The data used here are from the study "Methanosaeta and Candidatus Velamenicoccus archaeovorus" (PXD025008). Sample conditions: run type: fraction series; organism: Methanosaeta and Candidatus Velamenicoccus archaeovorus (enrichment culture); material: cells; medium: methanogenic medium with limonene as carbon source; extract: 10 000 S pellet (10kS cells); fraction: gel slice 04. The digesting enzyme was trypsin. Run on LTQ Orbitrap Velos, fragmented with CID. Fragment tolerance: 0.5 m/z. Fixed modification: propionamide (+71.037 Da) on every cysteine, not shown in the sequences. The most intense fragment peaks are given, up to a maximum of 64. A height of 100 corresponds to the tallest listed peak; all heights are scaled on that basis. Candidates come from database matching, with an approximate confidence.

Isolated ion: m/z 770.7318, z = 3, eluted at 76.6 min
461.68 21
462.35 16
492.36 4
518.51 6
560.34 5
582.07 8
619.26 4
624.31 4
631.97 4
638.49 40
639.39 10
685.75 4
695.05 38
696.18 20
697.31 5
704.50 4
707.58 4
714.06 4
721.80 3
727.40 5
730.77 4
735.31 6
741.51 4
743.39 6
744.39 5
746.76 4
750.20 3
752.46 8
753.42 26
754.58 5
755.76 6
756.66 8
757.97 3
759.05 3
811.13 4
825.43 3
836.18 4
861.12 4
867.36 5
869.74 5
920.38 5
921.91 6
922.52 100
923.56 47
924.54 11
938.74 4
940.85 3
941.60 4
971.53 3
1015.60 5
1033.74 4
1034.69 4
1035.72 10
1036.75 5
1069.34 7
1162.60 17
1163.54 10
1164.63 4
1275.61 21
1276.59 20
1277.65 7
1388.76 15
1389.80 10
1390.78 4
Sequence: EGLMFGEGVLEILPEGFGFLR
Assignment confidence: firm
Next best: nothing close
Formula: C108H164N24O30S | Monoisotopic mass: 2309.1766 Da | Explained intensity: 58% | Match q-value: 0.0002 | Precursor neutral mass: 2309.174 Da | Order taken from the database: E1-V9, L10-E11, E15-F17, G18-R21
Fragment annotation:
mz,ion
461.68,y8++
492.36,y4
560.34,b5-H2O
638.49,b12++
695.05,b13++
743.39,b14++
825.43,y7
920.38,b9
922.52,y8
923.56,y8 isotope
1035.72,y9
1036.75,y9 isotope
1162.60,b11
1163.54,b11 isotope
1275.61,b12
1276.59,b12 isotope
1388.76,b13
1389.80,b13 isotope